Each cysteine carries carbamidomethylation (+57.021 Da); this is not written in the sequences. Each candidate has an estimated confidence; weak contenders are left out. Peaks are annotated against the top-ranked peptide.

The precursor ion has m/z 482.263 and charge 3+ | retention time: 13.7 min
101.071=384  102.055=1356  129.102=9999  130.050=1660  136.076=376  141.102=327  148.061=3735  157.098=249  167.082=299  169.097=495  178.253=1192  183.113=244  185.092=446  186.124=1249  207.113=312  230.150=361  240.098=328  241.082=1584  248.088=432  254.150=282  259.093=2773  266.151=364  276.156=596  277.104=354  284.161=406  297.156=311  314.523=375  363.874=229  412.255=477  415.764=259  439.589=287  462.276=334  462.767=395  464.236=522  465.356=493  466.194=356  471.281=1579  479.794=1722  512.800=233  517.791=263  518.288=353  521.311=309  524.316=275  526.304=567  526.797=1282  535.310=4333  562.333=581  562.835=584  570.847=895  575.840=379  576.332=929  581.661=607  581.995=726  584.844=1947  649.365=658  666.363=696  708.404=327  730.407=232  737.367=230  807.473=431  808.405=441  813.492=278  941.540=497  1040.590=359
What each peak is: {"148.06": "y1 +E", "277.10": "y2 +E", "813.49": "b7", "471.28": "b8^2 +Q", "535.31": "b9^2 +Q", "584.84": "b10^2 +V", "649.37": "b11^2 +E", "130.05": "y1-18", "259.09": "y2-18", "462.28": "b8-18^2", "462.77": "b8-17^2", "526.30": "b9-18^2", "526.80": "b9-17^2", "575.84": "b10-18^2", "576.33": "b10-17^2", "101.07": "Q immonium", "102.06": "E immonium"}
ID: KSKRALEQQVEE
Est. probability: 0.90
Modifications: none | Share of listed intensity explained: 41% | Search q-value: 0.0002

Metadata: The origin of the sample is Homo sapiens. HA/SBP-tagged ACAD10 affinity-purified from HepG2 lysate with anti-HA or streptavidin beads; S-Trap digestion with trypsin/LysC; nano-LC reversed-phase C18 gradient; Orbitrap Fusion Lumos DDA with HCD, Orbitrap MS1/MS2; Proteome Discoverer Sequest search. Recorded for this sample: material: cell lysate affinity pull-down; extract: anti-HA pull-down. Data were collected with HCD fragmentation on Orbitrap Fusion Lumos.